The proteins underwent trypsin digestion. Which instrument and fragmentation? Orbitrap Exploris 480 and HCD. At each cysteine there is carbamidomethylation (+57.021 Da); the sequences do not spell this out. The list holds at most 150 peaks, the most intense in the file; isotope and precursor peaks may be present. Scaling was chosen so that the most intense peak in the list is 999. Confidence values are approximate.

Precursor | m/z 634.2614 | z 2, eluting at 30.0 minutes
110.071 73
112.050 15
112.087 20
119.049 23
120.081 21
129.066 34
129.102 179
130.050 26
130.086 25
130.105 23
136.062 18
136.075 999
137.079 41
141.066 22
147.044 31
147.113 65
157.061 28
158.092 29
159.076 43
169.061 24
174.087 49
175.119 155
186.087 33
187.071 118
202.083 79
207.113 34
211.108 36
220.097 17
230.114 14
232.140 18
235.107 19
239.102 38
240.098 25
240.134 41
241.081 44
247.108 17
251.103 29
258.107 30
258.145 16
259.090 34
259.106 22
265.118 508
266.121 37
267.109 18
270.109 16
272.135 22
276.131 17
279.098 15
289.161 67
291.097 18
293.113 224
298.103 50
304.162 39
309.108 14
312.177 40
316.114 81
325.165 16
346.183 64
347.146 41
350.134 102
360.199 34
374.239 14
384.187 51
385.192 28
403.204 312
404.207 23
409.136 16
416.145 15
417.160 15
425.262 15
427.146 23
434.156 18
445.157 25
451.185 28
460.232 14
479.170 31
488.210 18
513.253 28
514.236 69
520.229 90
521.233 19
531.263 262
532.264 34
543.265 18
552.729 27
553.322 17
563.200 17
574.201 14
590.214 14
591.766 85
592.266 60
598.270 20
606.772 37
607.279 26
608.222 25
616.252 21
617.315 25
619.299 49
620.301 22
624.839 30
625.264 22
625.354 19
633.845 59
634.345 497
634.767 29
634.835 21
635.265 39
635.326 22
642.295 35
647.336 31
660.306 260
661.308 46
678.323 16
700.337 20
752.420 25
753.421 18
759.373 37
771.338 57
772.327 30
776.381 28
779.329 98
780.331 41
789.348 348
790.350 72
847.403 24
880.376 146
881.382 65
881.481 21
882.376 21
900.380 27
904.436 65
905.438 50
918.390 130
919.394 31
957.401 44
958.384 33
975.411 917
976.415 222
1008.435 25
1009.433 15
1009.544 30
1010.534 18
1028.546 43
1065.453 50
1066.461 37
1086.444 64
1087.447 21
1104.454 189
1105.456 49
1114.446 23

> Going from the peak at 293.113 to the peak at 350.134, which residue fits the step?
The residue matching the gap of 57.021 is glycine (G), residue mass 57.021.

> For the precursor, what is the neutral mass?
The expression (m/z − 1.00728) × 2 evaluates to 1266.508 Da.

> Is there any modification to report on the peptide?
None to report.

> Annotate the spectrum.
175.119 (y1), 232.140 (y2), 289.161 (y3), 346.183 (y4), 403.204 (y5), 531.263 (y6), 660.306 (y7), 789.348 (y8), 918.390 (y9), 975.411 (y10), 488.210 (y10^2+), 1104.454 (y11), 552.729 (y11^2+), 293.113 (b2), 350.134 (b3), 608.222 (b5), 158.092 (y1-17), 272.135 (y3-17), 514.236 (y6-17), 642.295 (y7-18), 771.338 (y8-18), 772.327 (y8-17), 900.380 (y9-18), 451.185 (y9-17^2+), 957.401 (y10-18), 958.384 (y10-17), 1086.444 (y11-18), 590.214 (b5-18), 265.118 (a2), 159.076 (int EG-28), 169.061 (int EG-18), 186.087 (int QG), 187.071 (int EG), 230.114 (int EQ-28), 240.098 (int EQ-18), 258.107 (int EQ), 298.103 (int EGE-18), 316.114 (int EGE), 445.157 (int EGEE), 112.087 (imm. R-17), 136.075 (imm. Y), 137.079 (imm. Y M+1), 266.121 (a2 M+1), 404.207 (y5 M+1), 532.264 (y6 M+1), 661.308 (y7 M+1), 790.350 (y8 M+1), 919.394 (y9 M+1), 976.415 (y10 M+1), 1087.447 (y11-18 M+1), 1105.456 (y11 M+1)

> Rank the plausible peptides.
YEGEEEQGGGGR, 99%